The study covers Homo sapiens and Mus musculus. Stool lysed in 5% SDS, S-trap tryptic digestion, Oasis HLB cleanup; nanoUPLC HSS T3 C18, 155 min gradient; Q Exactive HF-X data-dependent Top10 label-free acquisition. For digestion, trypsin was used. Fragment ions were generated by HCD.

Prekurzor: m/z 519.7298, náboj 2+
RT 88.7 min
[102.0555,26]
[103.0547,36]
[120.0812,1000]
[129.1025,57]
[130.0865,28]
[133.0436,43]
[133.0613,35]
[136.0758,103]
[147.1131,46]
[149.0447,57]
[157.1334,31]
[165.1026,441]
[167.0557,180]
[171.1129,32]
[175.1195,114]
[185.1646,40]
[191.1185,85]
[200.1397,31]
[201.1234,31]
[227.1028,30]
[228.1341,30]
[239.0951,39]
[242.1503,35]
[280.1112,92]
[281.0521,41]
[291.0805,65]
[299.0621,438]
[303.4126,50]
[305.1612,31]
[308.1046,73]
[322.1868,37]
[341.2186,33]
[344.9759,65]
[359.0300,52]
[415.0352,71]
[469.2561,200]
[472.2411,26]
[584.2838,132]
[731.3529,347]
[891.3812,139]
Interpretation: FC(+57.02)FDFFR
Assignment confidence: 0.99
Chemical formula: C51H63N11O11S | Theoretical neutral mass: 1037.4429 Da | Mass error: +2.0 ppm | Matched intensity: 50% | Bond coverage: 6 of 6 | Protein's organism: Mus musculus | Measured neutral mass: 1037.445 Da | Order not fixed by the main ion series: none
Peak annotations: 120.0812 is imm F; 133.0436 is imm C(cam); 175.1195 is y1; 280.1112 is a2; 305.1612 is y2-NH3; 308.1046 is b2; 322.1868 is y2; 469.2561 is y3; 584.2838 is y4; 731.3529 is y5; 891.3812 is y6